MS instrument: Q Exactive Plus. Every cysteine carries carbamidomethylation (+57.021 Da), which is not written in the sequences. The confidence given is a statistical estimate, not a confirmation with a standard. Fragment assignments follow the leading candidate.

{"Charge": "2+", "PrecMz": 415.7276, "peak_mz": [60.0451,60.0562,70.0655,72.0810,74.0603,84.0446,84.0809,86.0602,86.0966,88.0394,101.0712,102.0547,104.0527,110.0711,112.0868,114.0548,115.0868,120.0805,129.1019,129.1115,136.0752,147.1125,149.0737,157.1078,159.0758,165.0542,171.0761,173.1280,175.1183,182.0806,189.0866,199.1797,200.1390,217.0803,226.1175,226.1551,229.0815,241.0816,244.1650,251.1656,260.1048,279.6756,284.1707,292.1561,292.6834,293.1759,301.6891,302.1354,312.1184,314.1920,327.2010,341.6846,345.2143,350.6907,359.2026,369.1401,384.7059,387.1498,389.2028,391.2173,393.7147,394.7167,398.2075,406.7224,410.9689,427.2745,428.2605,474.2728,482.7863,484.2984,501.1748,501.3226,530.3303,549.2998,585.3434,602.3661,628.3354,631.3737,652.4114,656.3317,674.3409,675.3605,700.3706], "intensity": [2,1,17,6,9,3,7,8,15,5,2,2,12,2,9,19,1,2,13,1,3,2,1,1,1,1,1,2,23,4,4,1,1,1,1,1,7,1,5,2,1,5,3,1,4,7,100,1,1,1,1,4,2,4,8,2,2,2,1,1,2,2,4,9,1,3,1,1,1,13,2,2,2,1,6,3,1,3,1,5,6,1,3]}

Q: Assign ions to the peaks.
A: {"y1 +R": 175.1183, "y4 +GLR": 501.3226, "y4^2": 251.1656, "y5 +T": 602.3661, "y5^2": 301.6891, "y6^2 +D": 359.2026, "b1 +[+42.0106]-A": 114.0548, "b2 +D": 229.0815, "b4 +TG": 387.1498, "b6 +LR": 656.3317, "y1-H2O": 157.1078, "y2-NH3": 314.1920, "y3-NH3": 427.2745, "y4-NH3": 484.2984, "y5-NH3": 585.3434, "y5-H2O^2": 292.6834, "y5-NH3^2": 293.1759, "y6-NH3": 700.3706, "y6-NH3^2": 350.6907, "b3-H2O": 312.1184, "b4-H2O": 369.1401, "a1": 86.0602, "a3": 302.1354, "a6": 628.3354, "precursor-H2O^2": 406.7224, "int. TG": 159.0758, "int. DT-CO": 189.0866, "int. DT": 217.0803, "int. TGLR": 428.2605, "Imm-T": 74.0603, "Imm-L/I": 86.0966, "Imm-D": 88.0394, "Imm-R-NH3": 112.0868, "Imm-R": 129.1115}

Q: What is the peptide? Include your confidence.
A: [+42.0106]-ADTGLRR
Certainty: 0.99

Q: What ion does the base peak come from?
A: Identity of m/z 301.6891: y5^2 - the last 5 residues (TGLRR), charge 2+.